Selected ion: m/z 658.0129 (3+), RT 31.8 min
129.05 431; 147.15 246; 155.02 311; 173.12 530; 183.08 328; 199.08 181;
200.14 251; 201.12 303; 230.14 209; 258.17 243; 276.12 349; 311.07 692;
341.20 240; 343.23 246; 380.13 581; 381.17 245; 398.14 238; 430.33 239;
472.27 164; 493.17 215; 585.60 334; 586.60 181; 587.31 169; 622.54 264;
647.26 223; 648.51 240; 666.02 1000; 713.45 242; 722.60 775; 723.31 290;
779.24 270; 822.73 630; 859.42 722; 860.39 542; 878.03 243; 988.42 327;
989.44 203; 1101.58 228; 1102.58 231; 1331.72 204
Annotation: 147.15: y1 +K, 276.12: y2 +E, 647.26: y5 +KKD, 859.42: y7 +PD, 430.33: y7++, 988.42: y8 +E, 1101.58: y9 +I, 622.54: y11++ +AA, 666.02: y12++ +S, 722.60: y13++ +I, 779.24: y14++ +L, 822.73: y15++ +S, 201.12: b2 +EA, 493.17: b10++, 129.05: y1-H2O, 258.17: y2-H2O, 713.45: y13-H2O++, 183.08: b2-H2O, 311.07: b3-H2O, 398.14: b4-H2O, 173.12: a2, 989.44: y8 isotope
Best candidate: EAQSLISAAIEPDKKDEK
Reliability: high
PTMs: none
Explained intensity: 64%
Bonds covered: 12 of 17
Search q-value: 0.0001

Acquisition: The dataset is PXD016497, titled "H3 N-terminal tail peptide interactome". The sample was taken from Xenopus laevis. Conditions of this sample: material: egg extract; extract: biotinylated H3.3 N-terminal tail peptide pull-down, streptavidin beads. Peptides were generated by digestion with trypsin. The instrument in this experiment was Orbitrap Fusion; ions were fragmented by HCD. Fragment masses are of low resolution, good to about 0.5 m/z.